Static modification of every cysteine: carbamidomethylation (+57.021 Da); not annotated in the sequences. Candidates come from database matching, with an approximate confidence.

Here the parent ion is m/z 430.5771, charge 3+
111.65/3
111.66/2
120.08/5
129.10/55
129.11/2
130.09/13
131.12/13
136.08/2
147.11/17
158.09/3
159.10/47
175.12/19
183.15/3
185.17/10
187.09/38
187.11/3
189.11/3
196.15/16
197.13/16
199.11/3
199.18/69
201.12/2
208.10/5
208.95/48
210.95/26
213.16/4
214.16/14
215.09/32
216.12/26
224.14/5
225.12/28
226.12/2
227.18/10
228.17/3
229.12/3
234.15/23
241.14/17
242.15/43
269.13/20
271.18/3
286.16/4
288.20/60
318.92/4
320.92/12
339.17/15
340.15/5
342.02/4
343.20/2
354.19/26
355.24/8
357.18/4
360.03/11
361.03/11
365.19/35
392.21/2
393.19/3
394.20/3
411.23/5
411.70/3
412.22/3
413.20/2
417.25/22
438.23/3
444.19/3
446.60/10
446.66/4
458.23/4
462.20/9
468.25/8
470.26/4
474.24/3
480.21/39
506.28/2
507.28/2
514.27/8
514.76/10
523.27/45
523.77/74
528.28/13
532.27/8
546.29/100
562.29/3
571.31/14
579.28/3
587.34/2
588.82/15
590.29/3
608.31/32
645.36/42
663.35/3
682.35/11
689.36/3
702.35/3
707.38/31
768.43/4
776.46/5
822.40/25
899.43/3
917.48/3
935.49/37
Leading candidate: ILQLDVKDMSK, probability 0.99
Modifications: none; Molecular formula: C56H100N14O18S; Theoretical neutral mass: 1288.7061 Da; Share of listed intensity explained: 44%; Source protein: Cytochrome P450 2C18 (CYP2C18, P33260); Location: 42-52; Organism: Homo sapiens; Observed mass: 1288.709 Da; Residues whose order the peaks leave open: none
Fragment ions: 129.10 y1-18, 130.09 y1-17, 147.11 y1, 199.18 a2, 227.18 b2, 234.15 y2, 343.20 DVK internal, 354.19 y6(2+), 355.24 b3, 357.18 QLD internal, 365.19 y3, 411.70 y7(2+), 458.23 DVKD internal, 462.20 y4-18, 468.25 y8(2+), 470.26 LQLD internal, 474.24 VKDM internal, 480.21 y4, 523.27 y9-18(2+), 523.77 y9-17(2+), 532.27 y9(2+), 588.82 y10(2+), 590.29 y5-18, 608.31 y5, 645.36 parent(2+), 689.36 y6-18, 707.38 y6, 822.40 y7, 917.48 y8-18, 935.49 y8

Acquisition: Taxonomy: Homo sapiens. Fragmentation: HCD.